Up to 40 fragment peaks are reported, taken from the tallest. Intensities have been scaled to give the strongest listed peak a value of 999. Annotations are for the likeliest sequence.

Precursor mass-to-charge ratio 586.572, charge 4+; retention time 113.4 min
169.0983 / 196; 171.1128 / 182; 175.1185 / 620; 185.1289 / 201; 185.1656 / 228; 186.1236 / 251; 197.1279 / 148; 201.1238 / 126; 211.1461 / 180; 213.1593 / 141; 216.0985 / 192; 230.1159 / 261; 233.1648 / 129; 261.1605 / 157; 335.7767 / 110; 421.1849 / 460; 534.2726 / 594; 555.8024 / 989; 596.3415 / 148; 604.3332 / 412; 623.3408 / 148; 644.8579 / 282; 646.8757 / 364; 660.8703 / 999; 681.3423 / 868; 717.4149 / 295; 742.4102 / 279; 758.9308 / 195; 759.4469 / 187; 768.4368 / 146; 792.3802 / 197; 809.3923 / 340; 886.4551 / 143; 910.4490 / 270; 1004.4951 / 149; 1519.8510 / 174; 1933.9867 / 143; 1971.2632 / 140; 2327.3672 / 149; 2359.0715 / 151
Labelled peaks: {"y(1) +R": 175.1185, "y(3) +MD": 421.1849, "y(4) +L": 534.2726, "y(5) +F": 681.3423, "y(6) +Q": 809.3923, "y(7) +T": 910.4490, "b(3) +SGA": 216.0985, "b(12)(2+)": 555.8024, "b(13)(2+) +P": 604.3332, "b(14)(2+) +L": 660.8703, "b(15)(2+) +L": 717.4149, "y(6)-NH3": 792.3802, "b(16)-H2O(2+)": 758.9308, "internal PV": 197.1279, "internal PL": 211.1461, "internal TQ": 230.1159, "internal FL-CO": 233.1648, "internal FL": 261.1605}
Possible sequences: {"SGAAK[Carbamidomethyl]GATGRPVPLLTQFLMDR": "less likely"}

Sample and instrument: The biological material was derived from Cupriavidus metallidurans CH34. Recorded for this sample: medium: Tris-buffered mineral salt medium with sodium gluconate. Protease: trypsin. These are HCD spectra acquired on Orbitrap Exploris 480.